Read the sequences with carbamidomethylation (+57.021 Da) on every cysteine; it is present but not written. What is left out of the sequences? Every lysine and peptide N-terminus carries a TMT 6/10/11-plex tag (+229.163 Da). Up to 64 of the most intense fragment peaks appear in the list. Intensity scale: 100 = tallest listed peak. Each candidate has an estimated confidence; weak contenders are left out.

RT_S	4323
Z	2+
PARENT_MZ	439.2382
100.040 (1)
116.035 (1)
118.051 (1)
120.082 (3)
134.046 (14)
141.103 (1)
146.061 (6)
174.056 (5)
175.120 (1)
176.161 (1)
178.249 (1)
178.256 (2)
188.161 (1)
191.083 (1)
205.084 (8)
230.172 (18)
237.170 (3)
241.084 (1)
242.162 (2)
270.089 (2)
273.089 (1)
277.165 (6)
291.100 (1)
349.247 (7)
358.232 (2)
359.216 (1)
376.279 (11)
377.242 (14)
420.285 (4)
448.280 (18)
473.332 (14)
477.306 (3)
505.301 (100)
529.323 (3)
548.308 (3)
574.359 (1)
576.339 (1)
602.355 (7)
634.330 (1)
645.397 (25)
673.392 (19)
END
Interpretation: FAGPAAD
Reliability: 0.98
Modifications: only the fixed ones
Matched intensity: 76%
Cleavages seen: 6 of 6
From protein: Putative cell wall binding repeat 2-containing protein (Dhaf_4483, B8FWI6)
Residues: 327-333
Organism: Desulfitobacterium hafniense
Neutral mass: 876.462 Da
Residues whose order the peaks leave open: none
What each peak is: 134.046 is y1 | 205.084 is y2 | 377.242 is b1 | 448.280 is b2 | 505.301 is b3 | 602.355 is b4 | 673.392 is b5 | 116.035 is y1-H2O | 349.247 is a1 | 420.285 is a2 | 477.306 is a3 | 574.359 is a4 | 645.397 is a5 | 120.082 is immonium F | 230.172 is whole tag

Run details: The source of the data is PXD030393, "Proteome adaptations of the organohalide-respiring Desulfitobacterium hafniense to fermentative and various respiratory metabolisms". Material from Desulfitobacterium hafniense DCB-2 was analysed. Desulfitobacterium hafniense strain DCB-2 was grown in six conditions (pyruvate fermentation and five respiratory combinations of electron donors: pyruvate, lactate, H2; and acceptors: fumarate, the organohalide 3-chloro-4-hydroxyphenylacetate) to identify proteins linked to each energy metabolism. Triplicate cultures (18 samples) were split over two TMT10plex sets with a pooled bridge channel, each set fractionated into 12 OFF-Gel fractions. Sample details: strain: DCB-2; material: cells; extract: OFF-Gel peptide fraction; fraction: 01. The proteins had been digested by trypsin. Mass spectrometer Orbitrap Fusion Lumos, fragmentation HCD.